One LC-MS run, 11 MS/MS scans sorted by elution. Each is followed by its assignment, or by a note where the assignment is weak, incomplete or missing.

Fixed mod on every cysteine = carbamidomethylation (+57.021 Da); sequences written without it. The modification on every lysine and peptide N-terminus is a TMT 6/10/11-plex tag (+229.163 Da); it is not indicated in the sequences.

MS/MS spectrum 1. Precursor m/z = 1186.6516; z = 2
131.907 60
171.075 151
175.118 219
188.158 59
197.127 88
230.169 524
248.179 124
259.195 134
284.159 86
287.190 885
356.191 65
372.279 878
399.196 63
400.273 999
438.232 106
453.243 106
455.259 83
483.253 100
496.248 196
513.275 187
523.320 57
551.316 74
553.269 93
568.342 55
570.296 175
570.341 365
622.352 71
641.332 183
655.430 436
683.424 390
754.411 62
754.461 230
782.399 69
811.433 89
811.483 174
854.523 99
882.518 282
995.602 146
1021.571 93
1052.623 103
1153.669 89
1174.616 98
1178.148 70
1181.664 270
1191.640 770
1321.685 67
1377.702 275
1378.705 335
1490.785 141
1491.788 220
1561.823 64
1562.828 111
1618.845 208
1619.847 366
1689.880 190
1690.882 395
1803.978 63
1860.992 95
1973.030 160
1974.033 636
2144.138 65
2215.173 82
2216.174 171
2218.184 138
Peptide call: GLP[+15.9949]GIAGALGEP[+15.9949]GPLGIAGPP[+15.9949]GAR
Assignment confidence: 70%
Other possibilities: something else (prob. 30%)
Peak identities:
175.118 y1
513.275 y5
570.296 y6
641.332 y7
754.411 y8
811.433 y9
1021.571 y11
1191.640 y13
1377.702 y15
1490.785 y16
1561.823 y17
1618.845 y18
1689.880 y19
1973.030 y22
287.190 b1
400.273 b2
570.341 b4
683.424 b5
754.461 b6
811.483 b7
882.518 b8
995.602 b9
1052.623 b10
1181.664 b11
399.196 y4-NH3
496.248 y5-NH3
553.269 y6-NH3
1174.616 y13-NH3
259.195 a1
372.279 a2
655.430 a5
854.523 a8
1153.669 a11
1178.148 precursor-NH3^2+
171.075 internal P[+15.9949]G
284.159 internal LP[+15.9949]G
438.232 internal P[+15.9949]GPLG
483.253 internal P[+15.9949]GIAGA
551.316 internal P[+15.9949]GPLGI
230.169 tag ion
1378.705 y15 isotope
1491.788 y16 isotope
1562.828 y17 isotope
1619.847 y18 isotope

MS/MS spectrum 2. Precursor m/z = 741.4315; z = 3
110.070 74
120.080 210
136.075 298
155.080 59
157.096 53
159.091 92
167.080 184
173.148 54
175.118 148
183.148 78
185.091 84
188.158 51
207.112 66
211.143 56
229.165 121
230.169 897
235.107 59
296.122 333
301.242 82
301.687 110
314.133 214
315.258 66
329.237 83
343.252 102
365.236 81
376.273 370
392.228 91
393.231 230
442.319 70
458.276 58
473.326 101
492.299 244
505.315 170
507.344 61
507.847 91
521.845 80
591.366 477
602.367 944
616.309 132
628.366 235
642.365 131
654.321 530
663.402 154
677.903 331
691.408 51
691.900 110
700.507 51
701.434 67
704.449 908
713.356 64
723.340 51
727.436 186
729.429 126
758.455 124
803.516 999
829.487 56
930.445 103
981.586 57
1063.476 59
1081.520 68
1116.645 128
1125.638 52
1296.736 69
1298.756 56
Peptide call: YVVLVPSELYAGVPEK with an M+1 precursor
Assignment confidence: 99%
Chemical formula: C100[13C]8H171N19[15N]2O28
Monoisotopic mass: 2220.2812 Da
Peak identities:
376.273 y1
505.315 y2
602.367 y3
301.687 y3^2+
701.434 y4
758.455 y5
829.487 y6
393.231 b1
492.299 b2
591.366 b3
704.449 b4
803.516 b5
1116.645 b8
365.236 a1
157.096 internal GV
167.080 internal PS-H2O
185.091 internal PS
207.112 internal YA-CO
235.107 internal YA
296.122 internal PSE-H2O
314.133 internal PSE
136.075 immonium Y
230.169 tag ion

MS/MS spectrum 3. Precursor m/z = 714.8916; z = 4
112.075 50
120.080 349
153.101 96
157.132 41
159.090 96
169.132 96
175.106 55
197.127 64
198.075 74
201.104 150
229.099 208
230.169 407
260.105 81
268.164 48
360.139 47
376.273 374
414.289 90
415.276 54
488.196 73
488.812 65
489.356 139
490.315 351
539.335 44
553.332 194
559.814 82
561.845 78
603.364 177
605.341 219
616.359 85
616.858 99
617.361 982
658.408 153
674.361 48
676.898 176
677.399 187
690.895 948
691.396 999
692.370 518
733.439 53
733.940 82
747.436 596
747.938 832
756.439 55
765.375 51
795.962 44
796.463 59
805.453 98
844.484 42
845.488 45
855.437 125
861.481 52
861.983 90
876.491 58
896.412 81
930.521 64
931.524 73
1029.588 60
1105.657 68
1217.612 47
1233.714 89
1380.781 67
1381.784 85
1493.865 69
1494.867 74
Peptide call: KIEFEQFLPMMQAISN[+0.9840]NK
Assignment confidence: 98%
Chemical formula: C121[13C]12H213N26[15N]3O35S2
Monoisotopic mass: 2855.5534 Da
Peak identities:
376.273 y1
490.315 y2
605.341 y3
692.370 y4
805.453 y5
876.491 y6
415.276 b3^2+
488.812 b4^2+
1105.657 b5
553.332 b5^2+
1233.714 b6
617.361 b6^2+
1380.781 b7
690.895 b7^2+
1493.865 b8
747.436 b8^2+
795.962 b9^2+
861.481 b10^2+
674.361 y4-H2O
201.104 internal PM-CO
229.099 internal PM
260.105 internal MQ
360.139 internal PMM
488.196 internal PMMQ
120.080 immonium F
230.169 tag ion
691.396 b7^2+ isotope
747.938 b8^2+ isotope
796.463 b9^2+ isotope
861.983 b10^2+ isotope
1381.784 b7 isotope
1494.867 b8 isotope

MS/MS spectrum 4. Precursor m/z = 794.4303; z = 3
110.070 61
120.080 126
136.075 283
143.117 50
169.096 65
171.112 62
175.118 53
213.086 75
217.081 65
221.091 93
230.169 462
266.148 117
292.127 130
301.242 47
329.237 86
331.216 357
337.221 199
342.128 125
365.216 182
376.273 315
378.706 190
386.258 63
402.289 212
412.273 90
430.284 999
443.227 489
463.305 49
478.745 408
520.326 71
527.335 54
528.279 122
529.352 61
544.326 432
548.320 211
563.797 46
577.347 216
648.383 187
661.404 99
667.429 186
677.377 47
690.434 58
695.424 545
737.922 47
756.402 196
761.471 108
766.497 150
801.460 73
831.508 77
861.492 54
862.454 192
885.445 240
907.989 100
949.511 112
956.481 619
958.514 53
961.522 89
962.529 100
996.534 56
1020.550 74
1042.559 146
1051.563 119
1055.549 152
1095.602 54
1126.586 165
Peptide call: FVGGSGQVSEQIMGLLGDK with an M+1 precursor
Assignment confidence: 70%
Other possibilities: something else (prob. 30%)
Peak identities:
376.273 y1
548.320 y3
661.404 y4
831.508 y6
677.377 b5
862.454 b7
961.522 b8
266.148 y3-NH3^2+
120.080 immonium F
230.169 tag ion
962.529 b8 isotope

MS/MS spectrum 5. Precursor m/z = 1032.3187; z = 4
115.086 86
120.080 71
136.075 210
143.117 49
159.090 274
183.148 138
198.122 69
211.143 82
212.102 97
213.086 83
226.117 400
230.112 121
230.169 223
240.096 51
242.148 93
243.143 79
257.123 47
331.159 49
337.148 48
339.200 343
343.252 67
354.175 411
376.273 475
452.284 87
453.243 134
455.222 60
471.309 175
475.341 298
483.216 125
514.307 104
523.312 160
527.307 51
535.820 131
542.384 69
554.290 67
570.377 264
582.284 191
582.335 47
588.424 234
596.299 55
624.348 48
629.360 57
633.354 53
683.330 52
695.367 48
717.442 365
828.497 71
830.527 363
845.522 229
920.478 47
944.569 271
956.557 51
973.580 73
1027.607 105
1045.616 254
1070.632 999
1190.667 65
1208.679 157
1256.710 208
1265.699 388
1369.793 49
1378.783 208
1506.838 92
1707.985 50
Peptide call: LQVFLNTYGIQTQTPQQVEPIQIWPQQELVK with an M+1 precursor
Assignment confidence: 98%
Chemical formula: C185[13C]8H304N44[15N]2O53
Monoisotopic mass: 4124.2716 Da
Peak identities:
376.273 y1
475.341 y2
588.424 y3
845.522 y5
973.580 y6
1070.632 y7
535.820 y7^2+
1256.710 y8
1369.793 y9
1707.985 y12
343.252 b1
471.309 b2
570.377 b3
717.442 b4
830.527 b5
944.569 b6
1045.616 b7
1208.679 b8
1265.699 b9
1378.783 b10
1506.838 b11
828.497 y5-NH3
956.557 y6-NH3
527.307 y7-NH3^2+
1027.607 b7-H2O
1190.667 b8-H2O
542.384 a3
183.148 internal PI-CO
198.122 internal PQ-CO
211.143 internal PI
212.102 internal QT-H2O
226.117 internal PQ
230.112 internal QT
242.148 internal IQ
257.123 internal QQ
331.159 internal TQT
339.200 internal PIQ
354.175 internal PQQ
452.284 internal PIQI
453.243 internal PQQV
455.222 internal QTPQ
483.216 internal PQQE
582.284 internal PQQVE
596.299 internal PQQEL
695.367 internal PQQELV
120.080 immonium F
136.075 immonium Y
159.090 immonium W
230.169 tag ion

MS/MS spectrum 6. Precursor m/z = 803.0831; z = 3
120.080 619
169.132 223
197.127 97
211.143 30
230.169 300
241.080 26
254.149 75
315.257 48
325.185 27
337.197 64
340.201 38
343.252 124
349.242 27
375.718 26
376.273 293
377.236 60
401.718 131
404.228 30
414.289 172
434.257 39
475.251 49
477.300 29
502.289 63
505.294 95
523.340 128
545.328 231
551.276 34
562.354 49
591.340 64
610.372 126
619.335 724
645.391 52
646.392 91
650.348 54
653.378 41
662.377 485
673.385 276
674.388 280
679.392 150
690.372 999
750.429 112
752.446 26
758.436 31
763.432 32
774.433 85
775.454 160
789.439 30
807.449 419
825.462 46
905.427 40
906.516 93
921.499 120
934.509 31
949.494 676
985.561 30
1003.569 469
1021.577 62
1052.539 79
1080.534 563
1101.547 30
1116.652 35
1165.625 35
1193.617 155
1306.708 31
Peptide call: LAMQEFMILPVGAS[+79.9663]SFK
Assignment confidence: 98%
Chemical formula: C102[13C]8H178N21[15N]2O30PS2
Monoisotopic mass: 2406.2498 Da
Peak identities:
376.273 y1
523.340 y2
610.372 y3
905.427 y6
1101.547 y8
551.276 y8^2+
343.252 b1
414.289 b2
545.328 b3
673.385 b4
949.494 b6
1080.534 b7
1193.617 b8
1306.708 b9
679.392 y4-H3PO4
340.201 y4-H3PO4^2+
750.429 y5-H3PO4
375.718 y5-H3PO4^2+
807.449 y6-H3PO4
404.228 y6-H3PO4^2+
906.516 y7-H3PO4
1003.569 y8-H3PO4
502.289 y8-H3PO4^2+
1116.652 y9-H3PO4
315.257 a1
645.391 a4
921.499 a6
1052.539 a7
1165.625 a8
169.132 internal PV-CO
197.127 internal PV
211.143 internal LP
254.149 internal PVG
325.185 internal PVGA
120.080 immonium F
230.169 tag ion

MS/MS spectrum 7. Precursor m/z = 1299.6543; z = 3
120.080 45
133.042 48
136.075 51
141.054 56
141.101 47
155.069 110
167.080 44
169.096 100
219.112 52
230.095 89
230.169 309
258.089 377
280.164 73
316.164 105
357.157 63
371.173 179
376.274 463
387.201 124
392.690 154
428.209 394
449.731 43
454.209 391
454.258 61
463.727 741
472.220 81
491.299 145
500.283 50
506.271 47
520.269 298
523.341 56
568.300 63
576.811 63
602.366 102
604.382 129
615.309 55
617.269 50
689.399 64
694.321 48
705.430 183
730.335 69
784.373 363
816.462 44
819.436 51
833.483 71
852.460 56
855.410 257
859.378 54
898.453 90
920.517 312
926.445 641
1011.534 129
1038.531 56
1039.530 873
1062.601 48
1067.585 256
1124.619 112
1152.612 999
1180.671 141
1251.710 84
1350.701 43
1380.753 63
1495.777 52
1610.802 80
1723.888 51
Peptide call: SHNTDAALLPCITYPAFALDDEALFSQTLDK with an M+1 precursor
Assignment confidence: 99%
Chemical formula: C169[13C]8H273N39[15N]2O55S
Monoisotopic mass: 3894.9756 Da
Peak identities:
376.274 y1
491.299 y2
604.382 y3
705.430 y4
833.483 y5
920.517 y6
1067.585 y7
1180.671 y8
1251.710 y9
1380.753 y10
1495.777 y11
1610.802 y12
1723.888 y13
454.258 b2
568.300 b3
784.373 b5
392.690 b5^2+
855.410 b6
428.209 b6^2+
926.445 b7
463.727 b7^2+
1039.530 b8
520.269 b8^2+
1152.612 b9
576.811 b9^2+
816.462 y5-NH3
898.453 a7
1011.534 a8
1124.619 a9
141.101 internal PA-CO
169.096 internal PA
219.112 internal AF
230.095 internal PC-CO
258.089 internal PC
316.164 internal PAF
371.173 internal LPC
387.201 internal PAFA
472.220 internal PCIT
500.283 internal PAFAL
615.309 internal PAFALD
120.080 immonium F
133.042 immonium C(cam)
136.075 immonium Y
230.169 tag ion

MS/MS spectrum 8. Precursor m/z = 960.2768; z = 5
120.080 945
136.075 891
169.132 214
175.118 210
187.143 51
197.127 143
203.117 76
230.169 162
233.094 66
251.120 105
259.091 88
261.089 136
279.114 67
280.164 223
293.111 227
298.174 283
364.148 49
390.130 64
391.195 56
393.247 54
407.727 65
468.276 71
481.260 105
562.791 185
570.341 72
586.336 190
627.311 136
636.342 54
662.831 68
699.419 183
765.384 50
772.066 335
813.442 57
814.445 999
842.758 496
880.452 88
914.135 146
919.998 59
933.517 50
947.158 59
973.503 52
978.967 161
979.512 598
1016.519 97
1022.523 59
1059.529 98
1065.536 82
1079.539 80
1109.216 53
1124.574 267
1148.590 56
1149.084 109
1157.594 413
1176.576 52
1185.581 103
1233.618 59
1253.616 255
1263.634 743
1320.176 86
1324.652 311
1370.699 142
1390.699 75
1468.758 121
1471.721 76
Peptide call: LNEIDFYEAFMEEPVTIPDKPNSEEEIVSFVEEHRR with an M+1 precursor
Assignment confidence: 99%
Chemical formula: C209[13C]8H329N49[15N]2O69S
Monoisotopic mass: 4795.3733 Da
Peak identities:
175.118 y1
468.276 y3
1059.529 y8
636.342 y10^2+
765.384 y12^2+
978.967 y16^2+
1157.594 y17^2+
772.066 y17^3+
1263.634 y19^2+
842.758 y19^3+
1320.176 y20^2+
880.452 y20^3+
1370.699 y21^2+
914.135 y21^3+
947.158 y22^3+
1468.758 y23^2+
979.512 y23^3+
1022.523 y24^3+
1065.536 y25^3+
1109.216 y26^3+
586.336 b3
699.419 b4
814.445 b5
1124.574 b7
1253.616 b8
1324.652 b9
1471.721 b10
1148.590 y17-H2O^2+
1149.084 y17-NH3^2+
169.132 internal PV-CO
197.127 internal PV
233.094 internal ME-CO
251.120 internal FM-CO
259.091 internal EE
261.089 internal ME
279.114 internal FM
280.164 internal PVT-H2O
293.111 internal YE
298.174 internal PVT
364.148 internal YEA
390.130 internal MEE
570.341 internal PDK
120.080 immonium F
136.075 immonium Y
230.169 tag ion

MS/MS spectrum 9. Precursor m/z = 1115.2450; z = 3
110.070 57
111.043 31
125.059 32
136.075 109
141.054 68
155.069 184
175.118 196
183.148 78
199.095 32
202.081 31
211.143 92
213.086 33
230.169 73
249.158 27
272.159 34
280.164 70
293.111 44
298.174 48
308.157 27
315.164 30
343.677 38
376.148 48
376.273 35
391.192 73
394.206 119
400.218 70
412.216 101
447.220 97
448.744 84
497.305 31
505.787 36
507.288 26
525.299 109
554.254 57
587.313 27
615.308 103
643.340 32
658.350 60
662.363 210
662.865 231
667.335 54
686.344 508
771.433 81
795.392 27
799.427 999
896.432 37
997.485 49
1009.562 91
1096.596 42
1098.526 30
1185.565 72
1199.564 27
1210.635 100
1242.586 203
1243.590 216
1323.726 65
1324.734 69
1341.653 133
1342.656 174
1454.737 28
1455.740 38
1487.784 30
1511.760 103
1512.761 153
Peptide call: GCPAALPLSNLYETLGIVGSTTTQLYTDR with an M+3 precursor
Assignment confidence: 99%
Chemical formula: C144[13C]4H239N36[15N]O48S
Monoisotopic mass: 3339.7223 Da
Peak identities:
175.118 y1
391.192 y3
554.254 y4
667.335 y5
795.392 y6
896.432 y7
997.485 y8
1098.526 y9
1185.565 y10
1242.586 y11
1341.653 y12
1454.737 y13
1511.760 y14
447.220 b2
615.308 b4
686.344 b5
799.427 b6
1009.562 b8
1096.596 b9
1210.635 b10
1323.726 b11
587.313 a4
658.350 a5
771.433 a6
183.148 internal LP-CO
202.081 internal SN
211.143 internal LP
272.159 internal TLG
280.164 internal PLS-H2O
293.111 internal YE
298.174 internal PLS
315.164 internal LSN
412.216 internal PLSN
525.299 internal PLSNL
136.075 immonium Y
230.169 tag ion
1243.590 y11 isotope
1324.734 b11 isotope
1342.656 y12 isotope
1455.740 y13 isotope
1512.761 y14 isotope

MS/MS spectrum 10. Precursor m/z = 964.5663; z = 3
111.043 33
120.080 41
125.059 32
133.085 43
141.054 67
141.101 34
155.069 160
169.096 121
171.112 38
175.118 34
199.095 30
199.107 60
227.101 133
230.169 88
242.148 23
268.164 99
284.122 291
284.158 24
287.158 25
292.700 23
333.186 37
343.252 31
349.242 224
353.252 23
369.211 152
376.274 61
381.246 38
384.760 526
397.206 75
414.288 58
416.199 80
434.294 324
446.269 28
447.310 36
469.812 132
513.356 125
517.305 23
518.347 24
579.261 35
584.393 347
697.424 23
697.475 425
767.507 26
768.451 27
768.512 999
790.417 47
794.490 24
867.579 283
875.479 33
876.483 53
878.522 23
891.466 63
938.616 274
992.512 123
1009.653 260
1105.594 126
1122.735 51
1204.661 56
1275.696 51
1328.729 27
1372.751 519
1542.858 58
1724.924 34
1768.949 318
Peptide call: IAVALAVAAIPEGLPAVITTCLALGTR with an M+1 precursor
Assignment confidence: 99%
Chemical formula: C128[13C]4H229N32[15N]O36S
Monoisotopic mass: 2889.6928 Da
Peak identities:
175.118 y1
333.186 y3
446.269 y4
517.305 y5
790.417 y7
891.466 y8
992.512 y9
1105.594 y10
1204.661 y11
1275.696 y12
1372.751 y13
1542.858 y15
1768.949 y17
343.252 b1
414.288 b2
513.356 b3
584.393 b4
697.475 b5
768.512 b6
867.579 b7
938.616 b8
1009.653 b9
1122.735 b10
141.101 internal PA-CO
169.096 internal PA
171.112 internal AV
199.107 internal PE-CO
227.101 internal PE
242.148 internal AVA
268.164 internal GLP
284.122 internal PEG
381.246 internal LPAV
397.206 internal IPEG
230.169 tag ion

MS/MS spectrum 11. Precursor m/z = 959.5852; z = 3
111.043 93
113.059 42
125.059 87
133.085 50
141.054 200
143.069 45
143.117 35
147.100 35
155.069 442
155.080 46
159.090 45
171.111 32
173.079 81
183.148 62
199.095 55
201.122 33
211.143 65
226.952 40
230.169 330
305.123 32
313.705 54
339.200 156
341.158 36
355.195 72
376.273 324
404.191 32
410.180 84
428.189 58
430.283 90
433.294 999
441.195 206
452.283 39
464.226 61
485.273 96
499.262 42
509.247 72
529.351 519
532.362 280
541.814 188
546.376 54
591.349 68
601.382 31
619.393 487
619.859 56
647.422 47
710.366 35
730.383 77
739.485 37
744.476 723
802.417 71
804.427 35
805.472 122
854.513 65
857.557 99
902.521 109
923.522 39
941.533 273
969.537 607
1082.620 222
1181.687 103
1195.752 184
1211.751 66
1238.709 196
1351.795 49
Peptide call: SLVPLEDLVGIISLPLQIPTLGK with an M+3 precursor
Assignment confidence: 60%
Other possibilities: SLVPLEDVLGIISLPLQIPTLGK with an M+3 precursor (prob. 20%); SLVPLEDLVGIISLPLQ[+0.9840]IPTLGK with an M+2 precursor (prob. 5%)
Peak identities, taking the likeliest candidate:
376.273 y1
433.294 y2
546.376 y3
647.422 y4
744.476 y5
857.557 y6
1195.752 y9
430.283 b2
529.351 b3
739.485 b5
339.200 internal PLQ
452.283 internal LPLQ
230.169 tag ion

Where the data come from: For digestion, trypsin was used. The experiment used HCD for fragmentation.